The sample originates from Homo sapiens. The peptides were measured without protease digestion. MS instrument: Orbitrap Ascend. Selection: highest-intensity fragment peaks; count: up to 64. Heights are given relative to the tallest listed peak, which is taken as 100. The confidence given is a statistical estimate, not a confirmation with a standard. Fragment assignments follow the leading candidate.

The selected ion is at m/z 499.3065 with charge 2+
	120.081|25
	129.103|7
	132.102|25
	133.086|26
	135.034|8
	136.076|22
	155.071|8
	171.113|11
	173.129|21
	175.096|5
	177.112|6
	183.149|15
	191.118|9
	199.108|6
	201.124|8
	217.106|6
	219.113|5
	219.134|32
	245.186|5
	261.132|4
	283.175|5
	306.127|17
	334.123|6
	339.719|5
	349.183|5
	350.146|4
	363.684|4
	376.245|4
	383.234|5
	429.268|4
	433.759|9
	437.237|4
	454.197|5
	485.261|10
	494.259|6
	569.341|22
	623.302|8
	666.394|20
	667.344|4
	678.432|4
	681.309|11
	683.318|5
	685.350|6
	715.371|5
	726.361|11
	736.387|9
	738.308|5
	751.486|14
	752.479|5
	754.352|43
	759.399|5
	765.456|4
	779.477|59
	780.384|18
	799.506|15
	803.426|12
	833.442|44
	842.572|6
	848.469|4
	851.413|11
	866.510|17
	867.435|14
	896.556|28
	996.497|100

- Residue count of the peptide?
  Residues: 9.

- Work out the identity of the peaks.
  b7+ (779.477); y2+ (219.134); y8+ (896.556); y1+ (132.102); b5+ (569.341); b6+ (666.394); b8+ (866.510); y7+ (799.506); a7+ (751.486); a2+ (171.113); b8++ (433.759); y2-H2O+ (201.124); b2+ (199.108); internal PTRLPL (678.432); y4+ (429.268)

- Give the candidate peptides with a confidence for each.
  TPTRLPLSL
Estimated probability: 99%

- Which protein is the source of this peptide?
  SUMO-interacting motif-containing protein 1 (SIMC1, Q8NDZ2), residues 732 to 740.